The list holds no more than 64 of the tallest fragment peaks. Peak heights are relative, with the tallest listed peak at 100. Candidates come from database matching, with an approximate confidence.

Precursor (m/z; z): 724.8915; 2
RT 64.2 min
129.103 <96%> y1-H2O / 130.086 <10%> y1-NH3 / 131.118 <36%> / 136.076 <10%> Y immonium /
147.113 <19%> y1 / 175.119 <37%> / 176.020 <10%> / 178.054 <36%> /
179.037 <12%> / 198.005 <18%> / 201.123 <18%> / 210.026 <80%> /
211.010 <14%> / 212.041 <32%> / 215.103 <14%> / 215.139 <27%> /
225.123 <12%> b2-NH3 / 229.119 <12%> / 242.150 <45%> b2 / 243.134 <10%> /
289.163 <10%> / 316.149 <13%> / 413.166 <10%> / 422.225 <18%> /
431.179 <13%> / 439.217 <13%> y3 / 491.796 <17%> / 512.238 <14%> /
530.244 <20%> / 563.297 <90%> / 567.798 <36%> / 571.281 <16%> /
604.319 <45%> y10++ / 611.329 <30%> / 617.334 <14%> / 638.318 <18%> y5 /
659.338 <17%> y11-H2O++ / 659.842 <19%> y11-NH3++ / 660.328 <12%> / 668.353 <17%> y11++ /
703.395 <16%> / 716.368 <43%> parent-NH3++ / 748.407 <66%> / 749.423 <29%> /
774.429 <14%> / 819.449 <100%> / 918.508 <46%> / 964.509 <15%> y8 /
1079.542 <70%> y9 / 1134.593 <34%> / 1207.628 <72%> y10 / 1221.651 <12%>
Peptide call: IQKDINVAQYEK
Assignment confidence: confident, 99%
Modified residues: none
Calculated mass: 1447.7671 Da
Share of listed intensity explained: 34%
Bonds covered: 7 of 11
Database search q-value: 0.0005
Protein: Outer membrane protein OprM (oprM, Q51487)
Protein's organism: Pseudomonas aeruginosa
Measured neutral mass: 1447.768 Da
Residues the ladder does not order: I5-V7, A8-Q9, Y10-E11
Probable co-eluting peptide: VDVSEVAGKPGAYR, charge 2, m/z 724.38; its peaks: y1 (175.12); b2 (215.10); b5 (530.24); y5 (563.30); y7 (748.41); y8 (819.45); y11 (1134.59)

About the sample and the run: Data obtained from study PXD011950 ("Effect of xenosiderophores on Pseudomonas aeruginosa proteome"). Sample source (organism): Pseudomonas aeruginosa PAO1. The sample: strain: PAO1; material: cell lysate; medium: iron-starvation medium. The peptides come from proteins digested with trypsin. Recorded on Q Exactive.